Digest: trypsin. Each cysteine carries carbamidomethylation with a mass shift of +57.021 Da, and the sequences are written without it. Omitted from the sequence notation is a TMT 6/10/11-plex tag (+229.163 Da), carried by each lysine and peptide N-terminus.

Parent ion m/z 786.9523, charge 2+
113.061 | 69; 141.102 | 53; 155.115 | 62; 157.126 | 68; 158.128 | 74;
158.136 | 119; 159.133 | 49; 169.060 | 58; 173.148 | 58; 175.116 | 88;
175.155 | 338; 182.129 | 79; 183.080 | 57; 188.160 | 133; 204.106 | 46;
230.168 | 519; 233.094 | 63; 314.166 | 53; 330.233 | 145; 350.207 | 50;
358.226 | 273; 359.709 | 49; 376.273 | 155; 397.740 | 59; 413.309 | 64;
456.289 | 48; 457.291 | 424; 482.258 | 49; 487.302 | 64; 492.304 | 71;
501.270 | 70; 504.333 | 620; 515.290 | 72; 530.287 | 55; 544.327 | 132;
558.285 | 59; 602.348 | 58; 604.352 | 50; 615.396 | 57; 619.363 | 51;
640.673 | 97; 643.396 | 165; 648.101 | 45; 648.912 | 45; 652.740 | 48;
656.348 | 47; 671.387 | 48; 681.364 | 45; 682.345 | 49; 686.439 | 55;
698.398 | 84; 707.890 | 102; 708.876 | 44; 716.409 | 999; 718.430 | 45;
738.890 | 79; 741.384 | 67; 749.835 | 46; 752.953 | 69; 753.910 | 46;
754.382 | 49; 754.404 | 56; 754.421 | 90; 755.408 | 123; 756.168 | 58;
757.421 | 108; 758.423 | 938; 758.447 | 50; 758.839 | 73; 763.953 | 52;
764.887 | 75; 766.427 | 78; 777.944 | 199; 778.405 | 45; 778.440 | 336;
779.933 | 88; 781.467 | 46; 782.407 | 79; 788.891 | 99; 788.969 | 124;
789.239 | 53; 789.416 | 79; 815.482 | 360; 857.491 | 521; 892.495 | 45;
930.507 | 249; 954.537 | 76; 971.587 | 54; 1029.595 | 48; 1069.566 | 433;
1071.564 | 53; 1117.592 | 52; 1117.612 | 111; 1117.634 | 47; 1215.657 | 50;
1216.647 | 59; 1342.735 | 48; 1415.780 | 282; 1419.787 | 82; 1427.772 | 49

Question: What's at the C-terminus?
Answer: K = lysine.

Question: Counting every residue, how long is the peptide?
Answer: Length: 10 residues.

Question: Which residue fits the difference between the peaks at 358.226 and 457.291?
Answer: With a residue mass of 99.068, valine (V) matches the gap of 99.065.

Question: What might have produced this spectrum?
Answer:
1. QVSVDVPDQK - 0.99

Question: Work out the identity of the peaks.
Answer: y4+ (716.409), b5+ (758.423), y2+ (504.333), b6+ (857.491), tag ion (230.168), b8+ (1069.566), b2+ (457.291), y5+ (815.482), p-NH3++ (778.440), b1+ (358.226), y6+ (930.507), p-H2O++ (777.944), b4+ (643.396), y1+ (376.273), a1+ (330.233), b3+ (544.327), y4-H2O+ (698.398), b7+ (954.537), y7++ (515.290), b5-NH3+ (741.384), y2-NH3+ (487.302), a4+ (615.396), y3+ (619.363), y9+ (1215.657)

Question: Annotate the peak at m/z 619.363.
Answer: That's y3+ at m/z 619.363, in other words the last 3 residues (DQK), charge 1+.